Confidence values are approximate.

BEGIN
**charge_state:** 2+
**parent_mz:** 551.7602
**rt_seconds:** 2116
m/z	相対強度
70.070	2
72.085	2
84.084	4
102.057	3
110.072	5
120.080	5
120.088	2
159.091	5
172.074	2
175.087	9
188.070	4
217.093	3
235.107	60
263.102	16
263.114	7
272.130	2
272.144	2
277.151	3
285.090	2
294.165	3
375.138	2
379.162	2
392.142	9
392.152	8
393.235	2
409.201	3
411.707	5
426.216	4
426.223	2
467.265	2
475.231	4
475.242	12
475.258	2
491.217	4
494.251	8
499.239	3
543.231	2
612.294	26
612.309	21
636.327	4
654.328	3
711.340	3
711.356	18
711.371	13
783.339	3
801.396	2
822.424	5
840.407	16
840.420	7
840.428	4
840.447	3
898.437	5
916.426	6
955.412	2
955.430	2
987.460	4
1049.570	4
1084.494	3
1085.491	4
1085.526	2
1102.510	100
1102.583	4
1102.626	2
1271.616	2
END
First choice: DFEVHRNW
Certainty: 99%
Modified residues: none
Monoisotopic mass: 1101.4992 Da
Precursor mass error: +6.0 ppm
Explained intensity: 60%
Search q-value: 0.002
Source protein: Dolichyl pyrophosphate Glc1Man9GlcNAc2 alpha-1,3-glucosyltransferase (ALG8, Q9BVK2)
Protein's organism: Homo sapiens
Neutral mass: 1101.506 Da
Order not fixed by the main ion series: R6-W8
Explained peaks: 1102.510: p | 235.107: a2 | 612.294: y4 | 263.102: b2 | 840.407: y6 | 711.371: y5 | 475.242: y3 | 392.142: b3 | 494.251: y7++ | 110.072: Imm-H | 120.080: Imm-F | 411.707: y6-H2O++ | 159.091: Imm-W | 987.460: y7 | 491.217: b4 | 393.235: int(VHR)

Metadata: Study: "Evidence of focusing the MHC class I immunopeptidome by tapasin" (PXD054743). Species of origin: Homo sapiens. Non-denaturing cell lysis, MHC class I immunoaffinity purification with pan-HLA class I antibody W6/32, acid elution of peptides, fractionation into 9 peptide pools per line; DDA on a SCIEX TripleTOF 5600+. The sample: strain: LCL 721.220; material: B-lymphoblast cell line; genotype: HLA-B*44:02 with tapasin; extract: MHC class I immunoaffinity purified peptides, acid eluted; fraction: 5. The peptides went into the measurement without being digested by a protease. Mass spectrometer used: TripleTOF 5600.